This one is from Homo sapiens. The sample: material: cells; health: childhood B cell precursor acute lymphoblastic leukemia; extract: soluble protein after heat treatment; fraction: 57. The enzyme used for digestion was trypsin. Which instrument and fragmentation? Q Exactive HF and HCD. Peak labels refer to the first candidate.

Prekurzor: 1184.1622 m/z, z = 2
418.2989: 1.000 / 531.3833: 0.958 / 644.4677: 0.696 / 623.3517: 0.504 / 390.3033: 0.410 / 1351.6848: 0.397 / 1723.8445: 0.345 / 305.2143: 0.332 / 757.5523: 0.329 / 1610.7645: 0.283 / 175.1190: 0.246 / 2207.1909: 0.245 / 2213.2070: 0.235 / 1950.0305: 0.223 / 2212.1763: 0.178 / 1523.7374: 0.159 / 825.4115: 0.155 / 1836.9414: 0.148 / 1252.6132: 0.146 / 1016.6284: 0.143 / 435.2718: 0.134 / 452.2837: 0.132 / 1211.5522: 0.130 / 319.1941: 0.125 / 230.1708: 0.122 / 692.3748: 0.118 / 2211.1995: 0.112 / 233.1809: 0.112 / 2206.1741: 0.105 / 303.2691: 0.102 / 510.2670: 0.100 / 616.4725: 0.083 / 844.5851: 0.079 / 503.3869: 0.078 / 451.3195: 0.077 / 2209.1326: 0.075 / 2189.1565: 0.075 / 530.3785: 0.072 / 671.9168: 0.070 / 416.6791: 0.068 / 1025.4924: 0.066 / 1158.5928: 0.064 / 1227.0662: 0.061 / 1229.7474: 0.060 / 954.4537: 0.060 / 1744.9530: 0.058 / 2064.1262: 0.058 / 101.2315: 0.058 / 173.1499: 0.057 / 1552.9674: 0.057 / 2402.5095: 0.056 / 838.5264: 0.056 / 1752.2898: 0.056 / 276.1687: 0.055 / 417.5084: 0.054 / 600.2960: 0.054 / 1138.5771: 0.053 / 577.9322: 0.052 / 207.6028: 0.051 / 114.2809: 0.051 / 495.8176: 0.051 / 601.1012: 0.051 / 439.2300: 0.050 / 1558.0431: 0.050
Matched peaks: 175.12 y1+ +R; 276.17 y2+ +T; 439.23 y3+ +Y; 510.27 y4+ +A; 623.35 y5+ +L; 825.41 y7+ +SD; 954.45 y8+ +E; 1025.49 y9+ +A; 1138.58 y10+ +L; 1252.61 y11+ +N; 1351.68 y12+ +V; 1523.74 y14+ +GD; 1610.76 y15+ +S; 1723.84 y16+ +L; 1836.94 y17+ +I; 1950.03 y18+ +L; 418.30 b1+ +[TMTpro]-I; 531.38 b2+ +L; 644.47 b3+ +I; 757.55 b4+ +L; 844.59 b5+ +S; 1016.63 b7+ +GD; 1229.75 b9+ +VN; 1744.95 b14+; 390.30 a1+; 503.39 a2+; 616.47 a3+; 305.21 intact tag
First choice: [TMTpro]-ILILSGDVNLAESDLAYTR [0.99]
Calculated monoisotopic mass: 2366.3018 Da; Mass error: +3.4 ppm; Backbone bonds with an ion: 16 of 18; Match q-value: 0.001; Precursor neutral mass: 2366.310 Da; Cleavage: one end was not made by the enzyme; Order not shown by the fragments: G6-D7, S13-D14